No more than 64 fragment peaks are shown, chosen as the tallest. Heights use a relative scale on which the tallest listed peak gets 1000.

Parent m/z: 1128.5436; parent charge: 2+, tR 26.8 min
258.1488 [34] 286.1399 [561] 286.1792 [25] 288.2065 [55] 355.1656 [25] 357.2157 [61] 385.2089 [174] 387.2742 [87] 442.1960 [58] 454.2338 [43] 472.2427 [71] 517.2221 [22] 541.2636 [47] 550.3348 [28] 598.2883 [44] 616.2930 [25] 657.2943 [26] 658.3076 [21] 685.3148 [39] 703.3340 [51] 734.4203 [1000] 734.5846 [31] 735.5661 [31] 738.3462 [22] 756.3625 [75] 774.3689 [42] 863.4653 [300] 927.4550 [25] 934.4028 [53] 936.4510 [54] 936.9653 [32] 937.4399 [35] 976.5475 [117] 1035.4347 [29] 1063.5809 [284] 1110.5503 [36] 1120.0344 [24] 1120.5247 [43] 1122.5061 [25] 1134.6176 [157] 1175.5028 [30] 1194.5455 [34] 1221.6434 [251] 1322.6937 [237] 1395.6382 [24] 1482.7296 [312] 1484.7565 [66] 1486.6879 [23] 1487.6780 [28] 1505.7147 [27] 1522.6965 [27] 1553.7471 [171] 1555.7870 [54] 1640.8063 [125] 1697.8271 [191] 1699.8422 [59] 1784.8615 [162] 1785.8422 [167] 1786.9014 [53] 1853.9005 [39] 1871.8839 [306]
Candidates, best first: {"DVAVSSGSAC(+57.02)TSASLEPSYVLR": 0.99}
Modified residues: carbamidomethylation on C10
Molecular formula: C94H154N26O36S
Calculated monoisotopic mass: 2255.0740 Da
Precursor error: -0.6 ppm
Share of listed intensity explained: 85%
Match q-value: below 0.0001
Interpreted peaks: 734.4203 y6, 286.1399 b3, 1482.7296 y13, 1871.8839 y18, 863.4653 y7, 1063.5809 y9, 1221.6434 y11, 1322.6937 y12, 1697.8271 y16, 385.2089 b4, 1553.7471 y14, 1784.8615 y17, 1134.6176 y10, 1640.8063 y15, 976.5475 y8, 387.2742 y3, 756.3625 b9-H2O, 472.2427 b5, 357.2157 a4, 288.2065 y2, 936.4510 y18++, 934.4028 b10, 703.3340 b8, 541.2636 b6-H2O, 598.2883 b7-H2O, 454.2338 b5-H2O, 774.3689 b9, 685.3148 b8-H2O, 1853.9005 y18-H2O, 258.1488 a3, 1175.5028 b13-H2O, 1035.4347 b11, 550.3348 y4, 1522.6965 b16, 616.2930 b7, 927.4550 y18-H2O++, 1120.0344 prec-NH3++

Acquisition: Derived from Myxococcus xanthus DK 1622. Sample conditions: strain: DK1622 background; material: cells. Proteins were digested with trypsin. Instrument = Orbitrap Exploris 480; fragmentation = HCD.